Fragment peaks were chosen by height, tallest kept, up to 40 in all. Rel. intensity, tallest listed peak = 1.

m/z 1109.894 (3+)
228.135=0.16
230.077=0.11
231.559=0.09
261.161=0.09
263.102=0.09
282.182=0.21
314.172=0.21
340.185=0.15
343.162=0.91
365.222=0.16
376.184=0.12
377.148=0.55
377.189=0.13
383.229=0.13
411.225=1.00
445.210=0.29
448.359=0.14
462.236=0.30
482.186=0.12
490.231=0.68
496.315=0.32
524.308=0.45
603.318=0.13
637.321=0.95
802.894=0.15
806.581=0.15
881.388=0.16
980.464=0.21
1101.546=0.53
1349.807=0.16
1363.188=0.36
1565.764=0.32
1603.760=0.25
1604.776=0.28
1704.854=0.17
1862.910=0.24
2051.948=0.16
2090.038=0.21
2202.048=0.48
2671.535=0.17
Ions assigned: 411.225 (PLAE internal) | 637.321 (y5) | 343.162 (b3) | 490.231 (b4) | 377.148 (NDF internal) | 1101.546 (y19(2+)) | 2202.048 (y19) | 524.308 (PLAEI internal) | 1363.188 (y24(2+)) | 462.236 (a4) | 1604.776 (y13 13C) | 1603.760 (y13) | 1862.910 (y16) | 980.464 (y8) | 282.182 (PLA internal) | 314.172 (LAE internal) | 881.388 (y7) | 228.135 (b2) | 340.185 (EIP internal) | 603.318 (b5) | 230.077 (ND internal) | 261.161 (FI internal) | 263.102 (DF internal)
Sequence: INDFIPLAEIPELGTTPEFHIVEDPYTEK
Confidence in the match: high
Modifications: none
Theoretical neutral mass: 3326.6598 Da
Bonds covered: 10 of 28
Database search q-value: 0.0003
Protein match: Clustered mitochondria protein homolog (CLU1, A0A4E9EKQ8)
Residues: 90-118
Neutral mass: 3326.660 Da

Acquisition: Source species: Fusarium graminearum. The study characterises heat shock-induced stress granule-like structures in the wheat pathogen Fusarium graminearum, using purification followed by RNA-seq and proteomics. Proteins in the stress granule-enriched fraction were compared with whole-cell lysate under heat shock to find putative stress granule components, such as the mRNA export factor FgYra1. Proteins were proteolysed with trypsin. Measurements were performed with Q Exactive as the instrument.